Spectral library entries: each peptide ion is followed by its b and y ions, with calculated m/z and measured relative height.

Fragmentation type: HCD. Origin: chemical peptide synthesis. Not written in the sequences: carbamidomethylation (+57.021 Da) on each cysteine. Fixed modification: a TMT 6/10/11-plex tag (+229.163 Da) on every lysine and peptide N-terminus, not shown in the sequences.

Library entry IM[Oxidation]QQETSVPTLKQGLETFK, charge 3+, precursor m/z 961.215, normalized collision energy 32
343.254  318 (b1+)
376.276  273 (y1+)
490.290  91 (b2+)
523.344  91 (y2+)
618.348  45 (b3+)
624.392  227 (y3+)
704.932  136 (y8++)
746.407  45 (b4+)
753.434  136 (y4+)
761.474  91 (y9++)
860.524  1000 (y11++)
866.518  91 (y5+)
875.449  91 (b5+)
910.058  91 (y12++)
916.024  182 (b12++)
923.540  273 (y6+)
953.574  136 (y13++)
980.053  182 (b13++)
1004.098  182 (y14++)
1008.564  45 (b14++)
1051.599  136 (y7+)
1063.529  91 (b7+)
1065.106  45 (b15++)
1068.620  91 (y15++)
1129.627  45 (b16++)
1132.649  91 (y16++)
1162.598  136 (b8+)
1196.678  45 (y17++)
1270.196  91 (y18++)
1408.856  45 (y8+)

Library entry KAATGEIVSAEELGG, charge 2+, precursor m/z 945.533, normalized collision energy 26
133.061  10 (y2+)
246.145  20 (y3+)
375.187  20 (y4+)
504.230  10 (y5+)
565.353  60 (b7++)
614.887  190 (b8++)
658.403  90 (b9++)
662.299  20 (y7+)
693.922  80 (b10++)
729.502  20 (b3+)
758.443  360 (b11++)
761.368  10 (y8+)
822.964  1000 (b12++)
879.506  610 (b13++)
908.017  250 (b14++)
1016.614  20 (b6+)
1129.698  30 (b7+)
1228.767  70 (b8+)
1315.799  20 (b9+)
1386.836  20 (b10+)
1515.878  10 (b11+)
1644.921  10 (b12+)

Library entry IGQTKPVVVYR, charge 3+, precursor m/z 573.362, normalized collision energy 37
175.119  880 (y1+)
338.182  90 (y2+)
343.254  280 (b1+)
400.276  100 (b2+)
437.251  90 (y3+)
493.824  1000 (b5++)
528.334  160 (b3+)
536.319  120 (y4+)
542.350  50 (b6++)
545.353  110 (y7++)
591.884  880 (b7++)
595.877  140 (y8++)
629.382  110 (b4+)
635.388  50 (y5+)
641.418  950 (b8++)
659.906  60 (y9++)
688.417  840 (y10++)
690.953  630 (b9++)
732.440  590 (y6+)
772.484  310 (b10++)
1089.698  20 (y7+)
1190.746  50 (y8+)
1375.826  30 (y10+)

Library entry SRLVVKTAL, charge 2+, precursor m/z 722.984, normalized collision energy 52
132.102  71 (y1+)
317.202  821 (b1+)
430.294  71 (y6++)
473.303  1000 (b2+)
586.387  250 (b3+)
661.445  143 (y4+)
685.456  179 (b4+)
760.513  107 (y5+)
784.524  357 (b5+)

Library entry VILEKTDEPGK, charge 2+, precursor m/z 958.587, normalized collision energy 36
329.239  500 (b1+)
376.276  220 (y1+)
433.297  50 (y2+)
442.323  380 (b2+)
530.350  1000 (y3+)
555.407  230 (b3+)
616.866  170 (y7++)
629.395  340 (b7++)
659.393  670 (y4+)
681.387  80 (y8++)
684.449  200 (b4+)
693.916  100 (b8++)
737.930  120 (y9++)
742.442  30 (b9++)
774.419  130 (y5+)
794.472  240 (y10++)
875.467  200 (y6+)
1041.707  150 (b5+)
1142.755  90 (b6+)
1232.725  230 (y7+)
1257.782  720 (b7+)
1361.768  140 (y8+)
1386.824  350 (b8+)
1474.852  150 (y9+)
1540.899  40 (b10+)
1587.936  100 (y10+)

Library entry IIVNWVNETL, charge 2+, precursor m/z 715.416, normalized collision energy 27
132.102  100 (y1+)
233.150  530 (y2+)
343.254  60 (b1+)
362.192  50 (y3+)
456.338  110 (b2+)
476.235  110 (y4+)
555.407  210 (b3+)
575.304  20 (y5+)
669.450  620 (b4+)
761.383  10 (y6+)
855.529  800 (b5+)
954.597  1000 (b6+)
1068.640  220 (b7+)
1197.683  240 (b8+)

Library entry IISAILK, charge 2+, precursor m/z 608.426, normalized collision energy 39
343.254  1000 (b1+)
376.276  510 (y1+)
456.338  350 (b2+)
489.360  330 (y2+)
543.370  170 (b3+)
602.444  150 (y3+)
614.407  250 (b4+)
673.481  110 (y4+)
727.492  190 (b5+)
760.513  260 (y5+)
840.576  90 (b6+)
873.597  280 (y6+)

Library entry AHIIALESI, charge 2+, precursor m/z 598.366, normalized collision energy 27
132.102  50 (y1+)
219.134  210 (y2+)
332.721  160 (b4++)
348.177  70 (y3+)
368.239  1000 (b5++)
424.781  390 (b6++)
438.266  80 (b2+)
461.261  30 (y4+)
489.303  800 (b7++)
532.298  30 (y5+)
532.819  370 (b8++)
551.350  130 (b3+)
664.434  230 (b4+)
735.471  230 (b5+)
848.556  150 (b6+)
977.598  130 (b7+)
1064.630  10 (b8+)

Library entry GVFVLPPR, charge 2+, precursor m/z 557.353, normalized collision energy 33
175.119  340 (y1+)
272.172  80 (y2+)
287.192  190 (b1+)
369.224  440 (y3+)
386.260  300 (b2+)
482.309  150 (y4+)
533.328  380 (b3+)
581.377  110 (y5+)
632.397  890 (b4+)
728.445  230 (y6+)
745.481  1000 (b5+)
827.514  70 (y7+)
842.534  30 (b6+)
939.586  20 (b7+)

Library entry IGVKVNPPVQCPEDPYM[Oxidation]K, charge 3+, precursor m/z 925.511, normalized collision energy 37
343.254  130 (b1+)
376.276  230 (y1+)
392.217  40 (y4++)
400.276  80 (b2+)
428.805  190 (b4++)
449.731  10 (y5++)
478.339  130 (b5++)
499.344  90 (b3+)
523.311  70 (y2+)
535.360  1000 (b6++)
562.778  60 (y7++)
583.887  470 (b7++)
632.413  20 (b8++)
642.794  10 (y8++)
681.947  220 (b9++)
686.374  30 (y3+)
745.977  170 (b10++)
783.427  310 (y4+)
825.992  60 (b11++)
853.410  30 (y12++)
856.602  170 (b4+)
898.454  50 (y5+)
955.670  100 (b5+)
996.553  40 (b14++)
1069.713  370 (b6+)
1124.550  50 (y7+)
1166.766  20 (b7+)
1490.946  20 (b10+)

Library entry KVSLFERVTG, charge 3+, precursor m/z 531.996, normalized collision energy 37
177.087  460 (y2+)
276.155  30 (y3+)
294.218  720 (b1++)
343.752  400 (b2++)
387.268  640 (b3++)
432.257  330 (y4+)
443.810  870 (b4++)
517.344  1000 (b5++)
561.299  80 (y5+)
581.865  640 (b6++)
587.428  60 (b1+)
659.916  30 (b7++)
686.497  20 (b2+)
708.367  190 (y6+)
773.529  20 (b3+)
821.452  110 (y7+)
886.613  20 (b4+)
908.484  250 (y8+)
1007.552  190 (y9+)
1162.724  20 (b6+)